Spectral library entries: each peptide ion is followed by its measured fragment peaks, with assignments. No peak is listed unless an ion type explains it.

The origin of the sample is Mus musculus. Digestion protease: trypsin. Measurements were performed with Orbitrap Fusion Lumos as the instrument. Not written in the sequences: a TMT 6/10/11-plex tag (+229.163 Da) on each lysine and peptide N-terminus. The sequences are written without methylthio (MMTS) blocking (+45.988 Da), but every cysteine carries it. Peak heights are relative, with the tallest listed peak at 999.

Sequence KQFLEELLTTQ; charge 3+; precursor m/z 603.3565
101.0707 30 Imm-Q
102.0547 31 Imm-E
120.0804 44 Imm-F
147.0759 176 y(1)
230.1130 46 y(2)-H2O
230.1696 149 tag ion
231.0971 31 y(2)-NH3
248.1235 104 y(2)
294.2171 37 b(1)(2+)
431.7805 54 b(3)(2+)
488.3221 99 b(4)(2+)
552.8437 251 b(5)(2+)
587.4273 30 b(1)
617.3649 999 b(6)(2+)
673.9068 766 b(7)(2+)
730.4487 151 b(8)(2+)
771.9673 198 b(9)-H2O(2+)
780.9709 25 b(9)(2+)
1104.6786 21 b(5)
1233.7208 50 b(6)
1346.8038 24 b(7)
Confidence in the match: high, 99%

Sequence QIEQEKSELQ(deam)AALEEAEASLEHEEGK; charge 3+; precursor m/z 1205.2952
110.0710 129 Imm-H
230.1698 999 tag ion
267.1085 94 internal EH
330.2335 75 a(1)
358.2287 306 b(1)
376.2754 229 y(1)
414.7235 67 y(5)(2+)
433.2970 371 y(2)
471.3123 123 b(2)
562.3398 405 y(3)
600.3553 142 b(3)
691.3830 472 y(4)
715.8976 188 b(8)(2+)
728.4149 97 b(4)
772.4399 176 b(9)(2+)
828.4418 575 y(5)
836.9612 505 b(10)(2+)
857.4525 74 b(5)
872.4788 476 b(11)(2+)
907.9979 571 b(12)(2+)
939.4769 73 y(6)-H2O
957.4833 305 y(6)
964.5399 277 b(13)(2+)
1029.0615 218 b(14)(2+)
1070.5664 130 y(7)
1093.5826 234 b(15)(2+)
1094.0839 383 b(15)(2+) 13C
1129.1010 133 b(16)(2+)
1129.6041 217 b(16)(2+) 13C
1157.6006 249 y(8)
1193.6217 150 b(17)(2+)
1194.1239 322 b(17)(2+) 13C
1199.6237 215 prec-NH3(3+)
1228.6356 231 y(9)
1229.6407 264 y(9) 13C
1263.6520 132 b(19)-H2O(2+)
1339.6710 74 y(10)-H2O
1357.6802 129 y(10)
1428.7169 185 y(11)
1557.7578 103 y(12)
1672.9109 66 b(10)
1686.8015 86 y(13)
1743.9476 88 b(11)
Confidence in the match: high, 99%

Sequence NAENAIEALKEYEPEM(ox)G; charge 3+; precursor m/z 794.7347
102.0548 52 Imm-E
159.0762 161 y(2)-CH4SO
223.0744 403 y(2)
230.1699 323 tag ion
334.1066 105 y(3)-H2O
344.2129 102 b(1)
352.1170 70 y(3)
374.1376 149 internal PEM(ox)
385.1714 155 y(4)-CH4SO
415.2499 75 b(2)
431.1594 43 y(4)-H2O
449.1696 650 y(4)
544.2920 147 b(3)
658.3353 243 b(4)
671.4282 60 internal EALK
701.3770 87 a(5)
729.3724 420 b(5)
756.9424 242 b(10)(2+)
779.4132 80 internal KEYE
821.4635 390 b(11)(2+)
821.9648 456 b(11)(2+) 13C
842.4555 160 b(6)
902.9953 238 b(12)(2+)
903.4966 387 b(12)(2+) 13C
959.0072 59 b(13)-NH3(2+)
967.5156 484 b(13)(2+)
968.0168 999 b(13)(2+) 13C
971.4980 138 b(7)
1042.5342 129 b(8)
1155.6187 79 b(9)
Confidence in the match: high, 99%

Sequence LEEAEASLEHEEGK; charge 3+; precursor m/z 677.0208
102.0548 168 Imm-E
110.0712 902 Imm-H
230.1698 708 tag ion
239.1134 123 internal EH-CO
249.0977 120 internal EH-H2O
267.1082 280 internal EH
315.2591 88 a(1)
343.2538 99 b(1)
376.2750 451 y(1)
378.1406 77 internal EHE-H2O
396.1510 85 internal EHE
414.7234 772 y(5)(2+)
433.2963 608 y(2)
470.2394 94 y(6)-H2O(2+)
472.2958 126 b(2)
479.2445 89 y(6)(2+)
544.3265 93 y(3)-H2O
562.3384 898 y(3)
601.3392 269 b(3)
614.8210 81 y(9)(2+)
644.3784 219 a(4)
669.8393 222 b(10)(2+)
670.3400 285 y(10)-H2O(2+)
671.0168 140 prec-H2O(3+)
671.3502 377 prec-NH3(3+)
672.3750 345 b(4)
674.3565 99 y(4)-NH3
691.3807 999 y(4)
734.3605 184 b(11)(2+)
734.8615 231 b(11)(2+) 13C
798.8797 78 b(12)(2+)
799.3818 107 b(12)(2+) 13C
801.4171 467 b(5)
828.4384 433 y(5)
872.4529 328 b(6)
931.4871 76 a(7)
941.4744 367 b(7)-H2O
957.4788 147 y(6)
958.4852 147 y(6) 13C
959.4842 667 b(7)
1044.5695 68 a(8)
1054.5576 194 b(8)-H2O
1072.5673 214 b(8)
1201.6091 685 b(9)
Confidence in the match: high, 99%

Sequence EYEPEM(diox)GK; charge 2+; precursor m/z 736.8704
102.0549 14 Imm-E
199.1076 15 internal EP-CO
227.1025 18 internal EP
230.1700 510 tag ion
331.2181 157 a(1)
359.2128 413 b(1)
376.2757 86 y(1)
390.1321 18 internal PEM(diox)
411.7149 49 y(5)(2+)
433.2972 120 y(2)
494.2813 81 a(2)
522.2761 224 b(2)
596.3278 151 y(3)
623.3240 220 a(3)
651.3190 678 b(3)
725.3707 49 y(4)
727.8668 134 prec-H2O(2+)
748.3694 27 b(4)
822.4230 999 y(5)
849.4194 26 a(5)
877.4139 116 b(5)
933.4553 58 y(6)-H2O
951.4654 154 y(6)
1040.4448 65 b(6)
1097.4650 33 b(7)
1114.5283 289 y(7)
Confidence in the match: fairly high, 90%